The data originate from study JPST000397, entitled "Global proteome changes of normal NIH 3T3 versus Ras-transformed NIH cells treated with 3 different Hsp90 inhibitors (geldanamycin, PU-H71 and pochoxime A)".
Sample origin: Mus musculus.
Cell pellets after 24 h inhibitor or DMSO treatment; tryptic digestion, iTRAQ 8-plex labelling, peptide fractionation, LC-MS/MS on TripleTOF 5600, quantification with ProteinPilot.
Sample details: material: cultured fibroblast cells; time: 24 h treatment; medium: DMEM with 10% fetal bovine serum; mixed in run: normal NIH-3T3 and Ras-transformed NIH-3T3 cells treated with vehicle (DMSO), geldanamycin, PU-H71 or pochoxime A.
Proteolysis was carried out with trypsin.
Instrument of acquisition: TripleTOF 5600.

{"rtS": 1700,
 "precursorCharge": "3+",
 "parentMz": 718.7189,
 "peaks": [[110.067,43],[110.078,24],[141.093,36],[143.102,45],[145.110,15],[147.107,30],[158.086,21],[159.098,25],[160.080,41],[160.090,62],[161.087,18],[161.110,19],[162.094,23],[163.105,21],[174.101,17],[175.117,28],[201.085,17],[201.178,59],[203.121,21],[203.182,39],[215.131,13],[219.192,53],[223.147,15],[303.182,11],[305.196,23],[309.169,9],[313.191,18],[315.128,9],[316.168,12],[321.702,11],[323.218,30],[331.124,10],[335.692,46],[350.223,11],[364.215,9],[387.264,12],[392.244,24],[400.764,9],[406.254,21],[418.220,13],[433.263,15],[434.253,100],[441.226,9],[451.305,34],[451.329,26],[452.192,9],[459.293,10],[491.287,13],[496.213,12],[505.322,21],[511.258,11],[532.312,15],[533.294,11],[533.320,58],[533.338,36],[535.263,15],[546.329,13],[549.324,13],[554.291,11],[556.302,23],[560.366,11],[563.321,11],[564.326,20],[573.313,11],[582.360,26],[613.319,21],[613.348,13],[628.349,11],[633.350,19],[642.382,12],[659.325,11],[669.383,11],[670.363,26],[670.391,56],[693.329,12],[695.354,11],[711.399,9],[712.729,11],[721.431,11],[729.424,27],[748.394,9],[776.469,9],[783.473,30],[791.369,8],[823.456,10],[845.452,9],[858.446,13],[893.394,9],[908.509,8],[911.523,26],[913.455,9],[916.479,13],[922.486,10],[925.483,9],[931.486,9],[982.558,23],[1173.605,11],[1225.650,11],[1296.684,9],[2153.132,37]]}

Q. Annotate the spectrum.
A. 582.360: y2+, 729.424: y3+, 434.253: b1+, 533.320: b2+, 670.391: b3+, 335.692: b3++, 783.473: b4+, 392.244: b4++, 911.523: b5+, 982.558: b6+, 556.302: b7++, 1225.650: b8+, 613.319: b8++, 1296.684: b9+, 406.254: a1+, 505.322: a2+, 642.382: a3+, 712.729: precursor-H2O+++, 315.128: AEN internal

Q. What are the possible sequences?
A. (+304.21)-EVHIQAENAEFMK(+304.21)
Conf.: confident

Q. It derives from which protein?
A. Heme oxygenase 1 (Hmox1, P14901), residues 23 to 35.

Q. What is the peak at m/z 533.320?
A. That peak, m/z 533.320, is b2+: the first 2 residues (EV), charge 1+.

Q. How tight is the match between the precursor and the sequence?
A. -2.4 ppm, based on a calculated m/z of 718.7206.

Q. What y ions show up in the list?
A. y2 and y3.